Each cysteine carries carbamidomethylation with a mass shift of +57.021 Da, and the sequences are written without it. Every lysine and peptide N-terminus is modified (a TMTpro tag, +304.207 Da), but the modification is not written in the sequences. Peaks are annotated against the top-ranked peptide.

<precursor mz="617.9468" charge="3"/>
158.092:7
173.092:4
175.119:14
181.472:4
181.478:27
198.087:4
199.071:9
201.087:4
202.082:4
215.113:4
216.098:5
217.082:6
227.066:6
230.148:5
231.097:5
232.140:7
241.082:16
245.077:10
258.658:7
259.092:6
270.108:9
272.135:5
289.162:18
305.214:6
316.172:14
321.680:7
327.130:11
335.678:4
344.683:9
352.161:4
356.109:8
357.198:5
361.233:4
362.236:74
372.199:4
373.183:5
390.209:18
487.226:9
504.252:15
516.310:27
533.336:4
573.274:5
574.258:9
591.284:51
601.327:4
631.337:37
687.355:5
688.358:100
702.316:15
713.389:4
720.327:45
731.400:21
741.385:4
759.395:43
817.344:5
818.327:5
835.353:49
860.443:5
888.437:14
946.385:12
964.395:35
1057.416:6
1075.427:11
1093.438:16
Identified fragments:
175.119 → y1+ +R
232.140 → y2+ +G
289.162 → y3+ +G
390.209 → y4+ +T
504.252 → y5+ +N
591.284 → y6+ +S
720.327 → y7+ +E
835.353 → y8+ +D
964.395 → y9+ +E
1093.438 → y10+ +E
362.236 → b1+ +G
516.310 → b3+ +PG
631.337 → b4+ +D
688.358 → b5+ +G
759.395 → b6+ +A
888.437 → b7+ +E
158.092 → y1-NH3+
215.113 → y2-NH3+
272.135 → y3-NH3+
372.199 → y4-H2O+
373.183 → y4-NH3+
487.226 → y5-NH3+
573.274 → y6-H2O+
574.258 → y6-NH3+
702.316 → y7-H2O+
817.344 → y8-H2O+
818.327 → y8-NH3+
946.385 → y9-H2O+
1075.427 → y10-H2O+
741.385 → b6-H2O+
731.400 → a6+
860.443 → a7+
173.092 → internal-AE-CO
198.087 → internal-NT-H2O
199.071 → internal-ES-H2O
201.087 → internal-AE
202.082 → internal-SN
216.098 → internal-NT
217.082 → internal-ES
227.066 → internal-ED-H2O
231.097 → internal-EE-CO
241.082 → internal-EE-H2O
245.077 → internal-ED
259.092 → internal-EE
270.108 → internal-PGD
327.130 → internal-PGDG
305.214 → intact tag
First choice: GPGDGAEEDESNTGGR
Reliability: 99%
Modified residues: only the fixed ones | Precursor mass error: -0.9 ppm | Intensity explained: 87% | Bonds covered: 14 of 15 | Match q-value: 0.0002 | Protein match: Cell cycle exit and neuronal differentiation protein 1 (Cend1, Q9JKC6) | Residues: 99-114 | Precursor neutral mass: 1850.819 Da | Stretches of unproven order: P2-G3

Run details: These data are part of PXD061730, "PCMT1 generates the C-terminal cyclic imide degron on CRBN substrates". The study's record names Homo sapiens and Mus musculus. Experimental condition: run type: fraction series; material: hippocampus; tmt channels: wild type and Crbn knockout mice (4 each); fraction: 4. Protein digestion was performed with trypsin. Fragmentation: HCD; instrument: Orbitrap Eclipse.